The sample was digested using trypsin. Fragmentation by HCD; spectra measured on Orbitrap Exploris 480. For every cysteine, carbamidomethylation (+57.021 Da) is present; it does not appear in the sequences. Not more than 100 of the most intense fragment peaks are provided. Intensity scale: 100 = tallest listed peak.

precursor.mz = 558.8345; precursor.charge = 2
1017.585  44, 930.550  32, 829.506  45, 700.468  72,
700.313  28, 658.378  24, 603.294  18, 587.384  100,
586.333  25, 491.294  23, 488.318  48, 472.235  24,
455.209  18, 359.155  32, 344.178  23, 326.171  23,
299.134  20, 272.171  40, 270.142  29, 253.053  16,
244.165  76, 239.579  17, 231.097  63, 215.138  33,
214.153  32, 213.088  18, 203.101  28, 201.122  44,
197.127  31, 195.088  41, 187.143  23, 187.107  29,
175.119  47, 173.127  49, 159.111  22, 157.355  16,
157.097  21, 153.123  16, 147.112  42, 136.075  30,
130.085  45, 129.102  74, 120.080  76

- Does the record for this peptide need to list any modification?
  No modification to report.

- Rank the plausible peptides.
  VSTEIVTVIR 0.99

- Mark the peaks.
  175.119 y1, 488.318 y4, 587.384 y5, 700.468 y6, 829.506 y7, 930.550 y8, 1017.585 y9, 187.107 b2, 270.142 b3-H2O, 159.111 a2, 326.171 TEI-H2O internal, 344.178 TEI internal

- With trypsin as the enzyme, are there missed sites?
  No site was missed.

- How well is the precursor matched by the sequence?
  Calculated m/z 558.8348 implies an error of -0.5 ppm.

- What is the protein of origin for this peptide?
  Guanine nucleotide exchange factor subunit R06F6.8 (R06F6.8, Q09417), residues 582 to 591.